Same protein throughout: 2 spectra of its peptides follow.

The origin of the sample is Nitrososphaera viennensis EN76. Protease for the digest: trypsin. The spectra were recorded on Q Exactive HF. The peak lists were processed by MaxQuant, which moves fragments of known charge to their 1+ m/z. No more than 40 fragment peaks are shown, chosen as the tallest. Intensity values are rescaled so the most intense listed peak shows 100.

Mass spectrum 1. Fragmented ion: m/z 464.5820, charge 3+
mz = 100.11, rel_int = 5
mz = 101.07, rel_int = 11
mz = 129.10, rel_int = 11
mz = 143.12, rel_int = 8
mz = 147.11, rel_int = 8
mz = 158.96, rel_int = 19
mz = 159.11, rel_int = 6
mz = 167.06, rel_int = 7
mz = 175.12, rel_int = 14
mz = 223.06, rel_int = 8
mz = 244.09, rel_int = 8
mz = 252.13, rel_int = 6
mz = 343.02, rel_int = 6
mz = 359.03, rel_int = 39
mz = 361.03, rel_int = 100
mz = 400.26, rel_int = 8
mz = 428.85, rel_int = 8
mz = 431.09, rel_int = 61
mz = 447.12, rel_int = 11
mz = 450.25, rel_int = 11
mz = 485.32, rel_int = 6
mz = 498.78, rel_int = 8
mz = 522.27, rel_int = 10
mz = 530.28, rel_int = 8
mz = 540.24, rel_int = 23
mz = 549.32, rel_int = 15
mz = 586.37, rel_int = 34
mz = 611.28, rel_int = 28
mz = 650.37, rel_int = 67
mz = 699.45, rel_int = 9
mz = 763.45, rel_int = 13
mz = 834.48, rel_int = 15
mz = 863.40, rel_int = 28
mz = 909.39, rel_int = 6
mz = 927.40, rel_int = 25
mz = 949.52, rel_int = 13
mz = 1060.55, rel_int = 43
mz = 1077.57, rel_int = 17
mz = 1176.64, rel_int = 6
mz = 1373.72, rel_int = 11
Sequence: QSVQDAITVM(+15.99)RK (99%)
Peak identities:
mz = 100.11, rel_int = 5, id = ?
mz = 101.07, rel_int = 11, id = a1
mz = 129.10, rel_int = 11, id = y1-H2O
mz = 143.12, rel_int = 8, id = ?
mz = 147.11, rel_int = 8, id = y1
mz = 158.96, rel_int = 19, id = ?
mz = 159.11, rel_int = 6, id = ?
mz = 167.06, rel_int = 7, id = ?
mz = 175.12, rel_int = 14, id = ?
mz = 223.06, rel_int = 8, id = ?
mz = 244.09, rel_int = 8, id = ?
mz = 252.13, rel_int = 6, id = ?
mz = 343.02, rel_int = 6, id = ?
mz = 359.03, rel_int = 39, id = ?
mz = 361.03, rel_int = 100, id = ?
mz = 400.26, rel_int = 8, id = ?
mz = 428.85, rel_int = 8, id = ?
mz = 431.09, rel_int = 61, id = ?
mz = 447.12, rel_int = 11, id = ?
mz = 450.25, rel_int = 11, id = y3
mz = 485.32, rel_int = 6, id = y4-CH4SO
mz = 498.78, rel_int = 8, id = ?
mz = 522.27, rel_int = 10, id = ?
mz = 530.28, rel_int = 8, id = y9-H2O(2+)
mz = 540.24, rel_int = 23, id = b5-H2O
mz = 549.32, rel_int = 15, id = y4
mz = 586.37, rel_int = 34, id = y5-CH4SO
mz = 611.28, rel_int = 28, id = b6-H2O
mz = 650.37, rel_int = 67, id = y5
mz = 699.45, rel_int = 9, id = y6-CH4SO
mz = 763.45, rel_int = 13, id = y6
mz = 834.48, rel_int = 15, id = y7
mz = 863.40, rel_int = 28, id = ?
mz = 909.39, rel_int = 6, id = ?
mz = 927.40, rel_int = 25, id = ?
mz = 949.52, rel_int = 13, id = y8
mz = 1060.55, rel_int = 43, id = y9-NH3
mz = 1077.57, rel_int = 17, id = y9
mz = 1176.64, rel_int = 6, id = y10
mz = 1373.72, rel_int = 11, id = ?

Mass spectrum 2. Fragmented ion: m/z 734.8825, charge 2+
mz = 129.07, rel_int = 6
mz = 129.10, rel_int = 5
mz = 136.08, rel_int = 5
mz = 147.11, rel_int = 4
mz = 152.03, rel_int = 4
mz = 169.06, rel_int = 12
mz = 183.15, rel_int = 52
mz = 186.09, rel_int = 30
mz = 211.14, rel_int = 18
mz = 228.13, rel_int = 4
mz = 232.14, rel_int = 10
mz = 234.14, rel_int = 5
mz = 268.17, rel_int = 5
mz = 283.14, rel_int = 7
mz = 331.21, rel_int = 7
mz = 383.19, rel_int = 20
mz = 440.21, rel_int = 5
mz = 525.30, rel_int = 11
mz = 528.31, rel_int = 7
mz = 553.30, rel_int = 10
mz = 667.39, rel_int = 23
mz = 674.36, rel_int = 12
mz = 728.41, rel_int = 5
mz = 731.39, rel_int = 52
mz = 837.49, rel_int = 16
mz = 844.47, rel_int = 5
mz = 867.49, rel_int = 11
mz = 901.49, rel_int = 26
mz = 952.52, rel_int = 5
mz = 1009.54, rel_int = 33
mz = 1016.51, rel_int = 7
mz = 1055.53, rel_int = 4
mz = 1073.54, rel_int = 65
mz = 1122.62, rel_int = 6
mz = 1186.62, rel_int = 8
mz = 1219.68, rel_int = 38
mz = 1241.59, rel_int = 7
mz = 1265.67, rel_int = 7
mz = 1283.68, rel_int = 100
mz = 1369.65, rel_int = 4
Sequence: GQPIGDGIGPM(+15.99)VVGR (99%)
Peak identities:
mz = 129.07, rel_int = 6, id = ?
mz = 129.10, rel_int = 5, id = ?
mz = 136.08, rel_int = 5, id = ?
mz = 147.11, rel_int = 4, id = ?
mz = 152.03, rel_int = 4, id = ?
mz = 169.06, rel_int = 12, id = b2-NH3
mz = 183.15, rel_int = 52, id = internal PI-CO
mz = 186.09, rel_int = 30, id = b2
mz = 211.14, rel_int = 18, id = internal PI
mz = 228.13, rel_int = 4, id = internal GIG
mz = 232.14, rel_int = 10, id = y2
mz = 234.14, rel_int = 5, id = ?
mz = 268.17, rel_int = 5, id = internal PIG
mz = 283.14, rel_int = 7, id = b3
mz = 331.21, rel_int = 7, id = y3
mz = 383.19, rel_int = 20, id = internal PIGD
mz = 440.21, rel_int = 5, id = internal PIGDG
mz = 525.30, rel_int = 11, id = ?
mz = 528.31, rel_int = 7, id = ?
mz = 553.30, rel_int = 10, id = internal PIGDGI
mz = 667.39, rel_int = 23, id = y7-CH4SO
mz = 674.36, rel_int = 12, id = y6
mz = 728.41, rel_int = 5, id = ?
mz = 731.39, rel_int = 52, id = y7
mz = 837.49, rel_int = 16, id = y9-CH4SO
mz = 844.47, rel_int = 5, id = y8
mz = 867.49, rel_int = 11, id = ?
mz = 901.49, rel_int = 26, id = y9
mz = 952.52, rel_int = 5, id = y10-CH4SO
mz = 1009.54, rel_int = 33, id = y11-CH4SO
mz = 1016.51, rel_int = 7, id = y10
mz = 1055.53, rel_int = 4, id = y11-H2O
mz = 1073.54, rel_int = 65, id = y11
mz = 1122.62, rel_int = 6, id = y12-CH4SO
mz = 1186.62, rel_int = 8, id = y12
mz = 1219.68, rel_int = 38, id = y13-CH4SO
mz = 1241.59, rel_int = 7, id = ?
mz = 1265.67, rel_int = 7, id = y13-H2O
mz = 1283.68, rel_int = 100, id = y13
mz = 1369.65, rel_int = 4, id = ?

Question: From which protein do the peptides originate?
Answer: DUF1512 domain-containing protein (NVIE_007830, A0A060HP75).

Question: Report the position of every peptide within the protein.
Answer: GQPIGDGIGPMVVGR (216-230), QSVQDAITVMRK (342-353).

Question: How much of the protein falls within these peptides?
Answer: 7% coverage, from 27 of 393 residues.